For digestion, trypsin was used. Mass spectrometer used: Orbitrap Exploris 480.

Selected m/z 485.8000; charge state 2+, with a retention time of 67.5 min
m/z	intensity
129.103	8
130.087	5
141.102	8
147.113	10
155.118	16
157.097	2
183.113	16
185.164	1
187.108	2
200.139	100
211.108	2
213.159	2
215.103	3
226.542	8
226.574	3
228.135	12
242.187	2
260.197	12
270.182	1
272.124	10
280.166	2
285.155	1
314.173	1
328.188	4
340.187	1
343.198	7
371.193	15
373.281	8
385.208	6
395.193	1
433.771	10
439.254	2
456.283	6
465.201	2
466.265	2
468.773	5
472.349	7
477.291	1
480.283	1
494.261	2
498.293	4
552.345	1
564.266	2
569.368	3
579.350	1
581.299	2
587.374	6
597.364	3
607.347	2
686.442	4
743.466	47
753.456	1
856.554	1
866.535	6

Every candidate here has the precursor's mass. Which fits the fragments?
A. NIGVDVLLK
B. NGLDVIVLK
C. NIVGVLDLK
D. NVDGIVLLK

It's A: NIGVDVLLK. How many b and y ions match? 10 for A, 6 for B, 6 for C and 5 for D.

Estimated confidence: very high, 99%
Fragment matches: a2 200.139; y7 743.466; int. GVDV 371.193; b2 228.135; y2 260.197; int. GVD 272.124; y1 147.113; y3 373.281; y1-H2O 129.103; y4 472.349; int. IGVD 385.208; y5 587.374; y1-NH3 130.087; y6 686.442; int. DVL 328.188; int. VD 215.103; y5-H2O 569.368; int. VL 213.159; int. GV 157.097; int. VD-CO 187.108; b2-NH3 211.108; y2-H2O 242.187; b6-NH3 581.299; int. VDV 314.173; b3 285.155; y8 856.554; prec-NH3 2+ 477.291; int. VL-CO 185.164; int. IGV 270.182